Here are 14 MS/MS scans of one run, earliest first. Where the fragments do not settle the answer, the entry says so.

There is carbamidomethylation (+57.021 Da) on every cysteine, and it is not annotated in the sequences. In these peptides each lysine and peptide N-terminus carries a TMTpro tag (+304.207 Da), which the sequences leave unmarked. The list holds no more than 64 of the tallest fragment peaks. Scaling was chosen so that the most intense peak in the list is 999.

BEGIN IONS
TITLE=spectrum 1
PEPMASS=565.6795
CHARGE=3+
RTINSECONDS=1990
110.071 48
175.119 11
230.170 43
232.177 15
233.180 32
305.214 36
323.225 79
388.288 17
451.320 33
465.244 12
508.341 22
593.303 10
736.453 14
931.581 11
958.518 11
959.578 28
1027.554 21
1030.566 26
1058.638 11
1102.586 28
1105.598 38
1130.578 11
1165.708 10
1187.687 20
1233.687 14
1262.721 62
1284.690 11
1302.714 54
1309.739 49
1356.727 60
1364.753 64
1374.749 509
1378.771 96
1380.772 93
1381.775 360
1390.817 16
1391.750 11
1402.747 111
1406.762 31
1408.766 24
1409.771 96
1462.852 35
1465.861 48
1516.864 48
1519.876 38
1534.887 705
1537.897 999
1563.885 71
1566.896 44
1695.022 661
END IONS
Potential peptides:
1. KAEVEGK with a sodium ion in place of a proton (+21.982 Da) (unlocalised) [0.40]
Labelled peaks:
451.320 → y1 +K
508.341 → y2 +G
736.453 → y4 +VE
958.518 → y6 +AE(na)
959.578 → b3 +KAE(na)
1058.638 → b4 +V
1187.687 → b5 +E
931.581 → a3
1695.022 → precursor
305.214 → cleaved tag

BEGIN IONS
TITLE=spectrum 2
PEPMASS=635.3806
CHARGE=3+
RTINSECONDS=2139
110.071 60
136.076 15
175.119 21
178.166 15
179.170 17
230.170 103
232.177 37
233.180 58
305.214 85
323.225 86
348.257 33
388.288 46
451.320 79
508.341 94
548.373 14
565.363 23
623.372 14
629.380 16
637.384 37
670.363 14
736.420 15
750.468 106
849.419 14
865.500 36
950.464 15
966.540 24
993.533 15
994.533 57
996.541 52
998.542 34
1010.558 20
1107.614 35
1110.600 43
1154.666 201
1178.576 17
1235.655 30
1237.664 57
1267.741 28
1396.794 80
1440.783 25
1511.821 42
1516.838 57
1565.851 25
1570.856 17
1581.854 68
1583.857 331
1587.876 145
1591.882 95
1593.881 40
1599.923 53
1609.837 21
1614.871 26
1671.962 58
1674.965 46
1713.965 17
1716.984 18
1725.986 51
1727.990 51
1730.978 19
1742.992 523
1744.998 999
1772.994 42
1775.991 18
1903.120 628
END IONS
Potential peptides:
1. GKGSTN(deam)LEGK [0.90]
Matched intensity: 16%
Labelled peaks:
451.320 → y1 +K
508.341 → y2 +G
637.384 → y3 +E
750.468 → y4 +L
865.500 → y5 +N(deam)
966.540 → y6 +T
1110.600 → y8 +GS
1154.666 → b6
1267.741 → b7 +L
1396.794 → b8 +E
629.380 → precursor-H2O+++
305.214 → cleaved tag

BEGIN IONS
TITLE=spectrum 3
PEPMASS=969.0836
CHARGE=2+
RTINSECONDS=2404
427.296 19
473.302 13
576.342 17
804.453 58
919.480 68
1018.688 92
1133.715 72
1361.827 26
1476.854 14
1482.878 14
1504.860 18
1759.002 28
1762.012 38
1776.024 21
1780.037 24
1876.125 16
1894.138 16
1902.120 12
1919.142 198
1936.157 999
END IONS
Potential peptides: unassigned

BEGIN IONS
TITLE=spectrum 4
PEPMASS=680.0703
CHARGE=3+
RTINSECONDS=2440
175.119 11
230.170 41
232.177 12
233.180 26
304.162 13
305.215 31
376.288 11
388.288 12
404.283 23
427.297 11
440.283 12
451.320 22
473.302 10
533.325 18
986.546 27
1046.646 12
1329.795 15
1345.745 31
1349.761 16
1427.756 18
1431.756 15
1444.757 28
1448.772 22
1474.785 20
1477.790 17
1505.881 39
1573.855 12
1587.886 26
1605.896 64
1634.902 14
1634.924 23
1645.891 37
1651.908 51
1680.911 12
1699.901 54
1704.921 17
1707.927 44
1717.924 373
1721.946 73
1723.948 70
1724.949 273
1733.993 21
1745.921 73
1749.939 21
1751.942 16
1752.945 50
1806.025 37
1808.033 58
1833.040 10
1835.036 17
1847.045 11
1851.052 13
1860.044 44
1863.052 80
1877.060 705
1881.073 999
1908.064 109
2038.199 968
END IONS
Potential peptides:
1. VESKPSVTEK + a sodium ion in place of a proton (+21.982 Da) (site open) [0.30]
Labelled peaks:
451.320 → y1 +K
986.546 → y6
1505.881 → y8 +SK
1634.924 → y9 +E
404.283 → b1 +V
533.325 → b2 +E
1587.886 → b9
376.288 → a1
2038.199 → precursor
305.215 → cleaved tag

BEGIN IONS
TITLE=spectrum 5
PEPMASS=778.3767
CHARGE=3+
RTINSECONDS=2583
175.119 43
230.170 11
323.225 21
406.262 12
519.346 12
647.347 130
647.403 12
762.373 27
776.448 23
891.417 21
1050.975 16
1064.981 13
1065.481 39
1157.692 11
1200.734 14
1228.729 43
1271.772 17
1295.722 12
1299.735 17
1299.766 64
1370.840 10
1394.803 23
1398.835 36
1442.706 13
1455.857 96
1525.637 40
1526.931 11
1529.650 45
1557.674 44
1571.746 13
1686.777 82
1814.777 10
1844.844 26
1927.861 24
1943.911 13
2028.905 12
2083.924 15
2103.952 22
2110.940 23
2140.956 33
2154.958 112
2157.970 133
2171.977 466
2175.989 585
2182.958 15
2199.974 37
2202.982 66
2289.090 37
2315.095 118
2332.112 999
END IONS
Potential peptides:
1. TIQESSNLNEEDTGVTNR with a sodium ion in place of a proton (+21.982 Da); the site is not settled [0.40]
Labelled peaks:
175.119 → y1 +R
647.347 → y6
762.373 → y7 +D
891.417 → y8 +E
1557.674 → y14
1814.777 → y16 +QE
1927.861 → y17 +I
406.262 → b1 +T
519.346 → b2 +I
647.403 → b3 +Q
776.448 → b4 +E
1442.706 → b10
1571.746 → b11 +E
1686.777 → b12 +D
1844.844 → b14 +TG
1943.911 → b15 +V

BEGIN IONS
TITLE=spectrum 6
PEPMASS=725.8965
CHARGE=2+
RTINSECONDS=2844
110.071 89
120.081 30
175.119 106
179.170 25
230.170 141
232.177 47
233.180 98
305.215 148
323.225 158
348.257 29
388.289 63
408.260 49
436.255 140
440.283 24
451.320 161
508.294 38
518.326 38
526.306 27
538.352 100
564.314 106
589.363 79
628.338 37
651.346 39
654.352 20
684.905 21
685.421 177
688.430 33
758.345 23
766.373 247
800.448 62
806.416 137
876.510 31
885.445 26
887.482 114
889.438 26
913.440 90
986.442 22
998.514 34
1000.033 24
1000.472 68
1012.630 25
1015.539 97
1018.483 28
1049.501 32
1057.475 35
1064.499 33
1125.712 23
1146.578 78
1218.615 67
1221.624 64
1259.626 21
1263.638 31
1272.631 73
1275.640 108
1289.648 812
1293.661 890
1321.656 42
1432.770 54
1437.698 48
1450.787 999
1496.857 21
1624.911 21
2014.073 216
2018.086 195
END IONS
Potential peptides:
1. MQSDFSK [0.99]
Matched intensity: 39%
Labelled peaks:
451.320 → y1 +K
538.352 → y2 +S
685.421 → y3 +F
800.448 → y4 +D
887.482 → y5 +S
1015.539 → y6 +Q
436.255 → b1 +M
564.314 → b2 +Q
651.346 → b3 +S
766.373 → b4 +D
913.440 → b5 +F
1000.472 → b6 +S
998.514 → y6-NH3
408.260 → a1
885.445 → a5
1450.787 → precursor
120.081 → F immonium
305.215 → cleaved tag

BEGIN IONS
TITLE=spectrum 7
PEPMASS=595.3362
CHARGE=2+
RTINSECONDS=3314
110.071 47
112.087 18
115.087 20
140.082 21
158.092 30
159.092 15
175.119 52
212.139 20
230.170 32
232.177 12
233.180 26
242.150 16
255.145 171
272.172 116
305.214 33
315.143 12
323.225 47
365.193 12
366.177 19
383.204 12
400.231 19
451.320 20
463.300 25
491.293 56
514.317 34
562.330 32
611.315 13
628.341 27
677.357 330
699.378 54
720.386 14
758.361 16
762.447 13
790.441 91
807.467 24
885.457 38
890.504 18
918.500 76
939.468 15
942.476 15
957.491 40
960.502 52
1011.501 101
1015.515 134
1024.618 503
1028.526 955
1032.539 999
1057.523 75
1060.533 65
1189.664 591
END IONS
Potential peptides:
1. WADLQPR [0.99]
Matched intensity: 35%
Labelled peaks:
175.119 → y1 +R
272.172 → y2 +P
400.231 → y3 +Q
628.341 → y5 +DL
699.378 → y6 +A
491.293 → b1 +W
562.330 → b2 +A
677.357 → b3 +D
790.441 → b4 +L
918.500 → b5 +Q
158.092 → y1-NH3
255.145 → y2-NH3
383.204 → y3-NH3
611.315 → y5-NH3
463.300 → a1
762.447 → a4
890.504 → a5
1189.664 → precursor
112.087 → R-NH3 immonium
159.092 → W immonium
305.214 → cleaved tag

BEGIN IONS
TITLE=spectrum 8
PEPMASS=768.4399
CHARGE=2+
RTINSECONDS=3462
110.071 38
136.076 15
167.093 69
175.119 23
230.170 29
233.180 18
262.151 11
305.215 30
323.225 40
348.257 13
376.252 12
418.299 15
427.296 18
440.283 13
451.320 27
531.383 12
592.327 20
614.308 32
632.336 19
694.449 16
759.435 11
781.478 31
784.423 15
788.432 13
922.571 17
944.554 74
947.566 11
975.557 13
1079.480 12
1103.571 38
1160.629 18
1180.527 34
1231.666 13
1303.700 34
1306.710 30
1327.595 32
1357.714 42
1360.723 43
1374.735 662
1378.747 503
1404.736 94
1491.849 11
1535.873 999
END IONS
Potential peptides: no peptide assigned

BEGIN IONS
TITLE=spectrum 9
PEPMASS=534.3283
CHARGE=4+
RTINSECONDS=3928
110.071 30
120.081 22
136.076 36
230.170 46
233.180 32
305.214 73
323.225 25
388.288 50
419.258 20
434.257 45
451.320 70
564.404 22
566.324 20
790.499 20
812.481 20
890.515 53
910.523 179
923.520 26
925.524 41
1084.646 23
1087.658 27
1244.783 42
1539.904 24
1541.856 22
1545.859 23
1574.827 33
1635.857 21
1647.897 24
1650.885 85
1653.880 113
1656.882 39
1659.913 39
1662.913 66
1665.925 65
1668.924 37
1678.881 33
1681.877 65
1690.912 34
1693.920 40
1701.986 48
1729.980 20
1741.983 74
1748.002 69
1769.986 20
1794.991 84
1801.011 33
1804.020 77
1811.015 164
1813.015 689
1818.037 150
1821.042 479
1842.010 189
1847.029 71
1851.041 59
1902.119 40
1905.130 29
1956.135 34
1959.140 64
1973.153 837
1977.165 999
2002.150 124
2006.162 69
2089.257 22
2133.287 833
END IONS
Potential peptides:
1. ELTLEKPELK with a sodium ion in place of a proton (+21.982 Da); the site is not settled [0.40]
Labelled peaks:
451.320 → y1 +K
564.404 → y2 +L
812.481 → y4 +PE(na)
1244.783 → y5 +K
434.257 → b1 +E
890.515 → b5
305.214 → cleaved tag

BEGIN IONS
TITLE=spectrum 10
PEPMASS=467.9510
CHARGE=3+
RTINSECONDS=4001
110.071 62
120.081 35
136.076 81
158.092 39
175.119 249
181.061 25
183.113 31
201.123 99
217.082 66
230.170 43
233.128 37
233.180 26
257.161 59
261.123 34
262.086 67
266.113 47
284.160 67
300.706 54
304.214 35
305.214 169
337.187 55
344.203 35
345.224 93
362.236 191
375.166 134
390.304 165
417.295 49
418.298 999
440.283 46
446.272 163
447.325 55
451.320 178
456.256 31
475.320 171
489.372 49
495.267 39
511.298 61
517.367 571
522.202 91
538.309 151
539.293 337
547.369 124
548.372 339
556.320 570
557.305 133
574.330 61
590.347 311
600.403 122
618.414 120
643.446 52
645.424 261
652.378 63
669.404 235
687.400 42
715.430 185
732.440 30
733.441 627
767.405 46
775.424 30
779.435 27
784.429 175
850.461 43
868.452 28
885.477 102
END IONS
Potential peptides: no reliable match

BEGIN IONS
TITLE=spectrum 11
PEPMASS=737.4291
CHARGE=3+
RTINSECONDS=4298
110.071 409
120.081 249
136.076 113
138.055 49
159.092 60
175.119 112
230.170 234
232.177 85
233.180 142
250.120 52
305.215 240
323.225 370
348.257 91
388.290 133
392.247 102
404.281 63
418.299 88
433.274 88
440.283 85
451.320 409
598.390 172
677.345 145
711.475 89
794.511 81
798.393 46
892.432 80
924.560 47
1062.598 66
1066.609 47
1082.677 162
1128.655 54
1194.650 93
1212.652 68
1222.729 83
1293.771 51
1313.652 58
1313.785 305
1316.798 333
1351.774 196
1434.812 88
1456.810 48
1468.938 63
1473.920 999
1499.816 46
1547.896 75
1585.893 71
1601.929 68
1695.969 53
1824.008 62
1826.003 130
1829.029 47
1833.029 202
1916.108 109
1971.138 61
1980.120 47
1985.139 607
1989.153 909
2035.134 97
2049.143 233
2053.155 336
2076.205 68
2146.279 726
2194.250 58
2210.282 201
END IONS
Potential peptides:
1. QEDKLEM(ox)LFK at M+1 [0.90]
Matched intensity: 18%
Labelled peaks:
451.320 → y1 +K
598.390 → y2 +F
711.475 → y3 +L
433.274 → b1 +Q
677.345 → b3 +ED
1222.729 → b5 +KL
1351.774 → b6 +E
794.511 → y4-CH4SO
1468.938 → y7-CH4SO
1434.812 → b7-CH4SO
1547.896 → b8-CH4SO
120.081 → F immonium
305.215 → cleaved tag

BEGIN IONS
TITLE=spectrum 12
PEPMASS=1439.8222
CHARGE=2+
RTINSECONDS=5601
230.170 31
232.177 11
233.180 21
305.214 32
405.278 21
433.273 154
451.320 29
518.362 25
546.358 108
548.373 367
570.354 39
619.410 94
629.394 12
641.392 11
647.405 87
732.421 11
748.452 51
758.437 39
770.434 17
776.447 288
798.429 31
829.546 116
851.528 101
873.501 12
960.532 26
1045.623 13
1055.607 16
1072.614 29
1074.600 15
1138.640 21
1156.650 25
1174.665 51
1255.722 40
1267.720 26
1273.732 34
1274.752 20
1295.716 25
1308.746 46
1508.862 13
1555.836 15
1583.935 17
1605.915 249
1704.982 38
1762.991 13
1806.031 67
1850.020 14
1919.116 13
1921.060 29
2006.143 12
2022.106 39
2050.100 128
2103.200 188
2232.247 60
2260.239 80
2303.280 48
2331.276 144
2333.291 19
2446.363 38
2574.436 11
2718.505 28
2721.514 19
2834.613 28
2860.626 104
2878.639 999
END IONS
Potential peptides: no confident match

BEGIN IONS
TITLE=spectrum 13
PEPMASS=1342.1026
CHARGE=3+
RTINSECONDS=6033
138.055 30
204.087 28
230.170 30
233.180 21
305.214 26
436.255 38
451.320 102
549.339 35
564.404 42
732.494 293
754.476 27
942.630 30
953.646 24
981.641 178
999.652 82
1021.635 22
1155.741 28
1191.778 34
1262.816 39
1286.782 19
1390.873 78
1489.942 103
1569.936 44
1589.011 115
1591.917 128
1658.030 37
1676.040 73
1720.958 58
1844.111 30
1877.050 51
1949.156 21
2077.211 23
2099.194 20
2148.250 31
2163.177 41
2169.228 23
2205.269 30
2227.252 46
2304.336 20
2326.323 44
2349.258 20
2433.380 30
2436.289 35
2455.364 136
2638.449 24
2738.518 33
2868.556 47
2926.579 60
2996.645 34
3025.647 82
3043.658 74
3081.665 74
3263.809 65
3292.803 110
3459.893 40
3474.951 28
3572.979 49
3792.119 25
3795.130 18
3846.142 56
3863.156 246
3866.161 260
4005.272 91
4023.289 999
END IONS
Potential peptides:
1. MLKPLAQVVSWSQAGVEPSVMGVGPIPAIK with a sodium ion in place of a proton (+21.982 Da); the site is not settled [0.90]
Labelled peaks:
451.320 → y1 +K
564.404 → y2 +I
732.494 → y4 +PA
942.630 → y6 +PI
999.652 → y7 +G
1155.741 → y9 +GV
1286.782 → y10 +M
1569.936 → y13 +PSV
1720.958 → y14 +E(na)
1877.050 → y16 +GV
2163.177 → y19 +SQA
2349.258 → y20 +W
2436.289 → y21 +S
3043.658 → y27
436.255 → b1 +M
549.339 → b2 +L
981.641 → b3 +K
1191.778 → b5 +PL
1262.816 → b6 +A
1390.873 → b7 +Q
1489.942 → b8 +V
1589.011 → b9 +V
1676.040 → b10 +S
1949.156 → b12 +WS
2077.211 → b13 +Q
2148.250 → b14 +A
2205.269 → b15 +G
2304.336 → b16 +V
2455.364 → b17 +E(na)
2738.518 → b20 +PSV
2926.579 → b22 +MG
3025.647 → b23 +V
3292.803 → b26 +GPI
1658.030 → b10-H2O
1844.111 → b11-H2O
953.646 → a3
305.214 → cleaved tag

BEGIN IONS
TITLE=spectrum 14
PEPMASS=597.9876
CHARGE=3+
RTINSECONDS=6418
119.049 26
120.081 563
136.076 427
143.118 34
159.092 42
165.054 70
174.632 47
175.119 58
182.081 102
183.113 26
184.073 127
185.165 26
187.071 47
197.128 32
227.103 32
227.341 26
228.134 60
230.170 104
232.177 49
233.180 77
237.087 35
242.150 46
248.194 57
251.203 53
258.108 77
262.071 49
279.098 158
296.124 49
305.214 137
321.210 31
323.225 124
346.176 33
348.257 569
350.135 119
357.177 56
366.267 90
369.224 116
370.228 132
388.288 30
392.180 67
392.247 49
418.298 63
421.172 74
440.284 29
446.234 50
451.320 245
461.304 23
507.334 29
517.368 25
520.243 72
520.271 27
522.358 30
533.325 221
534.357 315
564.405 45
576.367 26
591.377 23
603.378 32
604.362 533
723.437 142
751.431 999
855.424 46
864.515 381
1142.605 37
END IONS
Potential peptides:
1. LDAFIYDAAVLNY [0.99]
Matched intensity: 58%
Labelled peaks:
182.081 → y1 +Y
296.124 → y2 +N
418.298 → b1 +L
533.325 → b2 +D
604.362 → b3 +A
751.431 → b4 +F
864.515 → b5 +I
1142.605 → b7 +YD
279.098 → y2-NH3
392.180 → y3-NH3
576.367 → a3
723.437 → a4
187.071 → int DA
228.134 → int LN
242.150 → int AAV
258.108 → int DAA
350.135 → int YDA
357.177 → int DAAV
421.172 → int YDAA
120.081 → F immonium
136.076 → Y immonium
305.214 → cleaved tag

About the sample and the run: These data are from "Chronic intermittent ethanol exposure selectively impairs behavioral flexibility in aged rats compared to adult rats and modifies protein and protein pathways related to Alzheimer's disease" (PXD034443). Sample source (organism): Rattus norvegicus. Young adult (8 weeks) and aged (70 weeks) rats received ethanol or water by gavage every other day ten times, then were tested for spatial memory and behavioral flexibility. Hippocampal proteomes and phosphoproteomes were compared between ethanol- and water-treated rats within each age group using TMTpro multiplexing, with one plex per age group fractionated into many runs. Recorded for this sample: material: hippocampus; time: aged (70 weeks old at start); tmt mix: ethanol gavage and water gavage rats; fraction: 6. Protease for the digest: trypsin. Spectra from Q Exactive HF.